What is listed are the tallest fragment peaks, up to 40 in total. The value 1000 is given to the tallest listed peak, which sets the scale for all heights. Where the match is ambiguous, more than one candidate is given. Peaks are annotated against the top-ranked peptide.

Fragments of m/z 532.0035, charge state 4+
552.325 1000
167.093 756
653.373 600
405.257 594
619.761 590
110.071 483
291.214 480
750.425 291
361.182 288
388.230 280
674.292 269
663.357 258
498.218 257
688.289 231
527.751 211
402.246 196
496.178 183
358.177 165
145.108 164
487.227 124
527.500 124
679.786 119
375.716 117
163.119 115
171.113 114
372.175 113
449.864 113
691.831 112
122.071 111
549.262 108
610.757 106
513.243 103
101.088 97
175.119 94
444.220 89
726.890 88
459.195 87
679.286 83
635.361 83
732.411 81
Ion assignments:
110.071 imm H
145.108 cleaved tag
291.214 y_1
361.182 b_2
372.175 b_5²⁺
375.716 y_5²⁺
388.230 y_2-NH3
405.257 y_2
444.220 b_3-H2O
459.195 b_10³⁺
496.178 int HDQD
498.218 b_7²⁺
527.500 parent-H2O⁴⁺
527.751 parent-NH3⁴⁺
549.262 b_4
552.325 y_3
610.757 b_9-H2O²⁺
619.761 b_9²⁺
635.361 y_4-H2O
653.373 y_4
679.286 b_10-H2O²⁺
679.786 b_10-H2O²⁺ isotope
688.289 b_10²⁺
691.831 y_10²⁺
732.411 y_5-H2O
750.425 y_5
Sequence: [+144.1021]-TDTSH[+57.0215]HDQDHPTFNK[+144.1021] (0.85)
Elemental formula: C84[13C]6H133N27[15N]2O31
Precursor mass error: -0.7 ppm
Share of listed intensity explained: 73%
Bonds covered: 10 of 14
From protein: Alpha-1-antitrypsin (SERPINA1, P01009)
Neutral mass: 2123.985 Da

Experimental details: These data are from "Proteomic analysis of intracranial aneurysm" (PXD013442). In terms of species, the sample is from Homo sapiens. Sample conditions: material: brain vessel tissue; groups in itraq mix: control and three intracranial aneurysm subgroups (pooled). Digest: trypsin. Mass spectrometer LTQ Orbitrap, fragmentation HCD.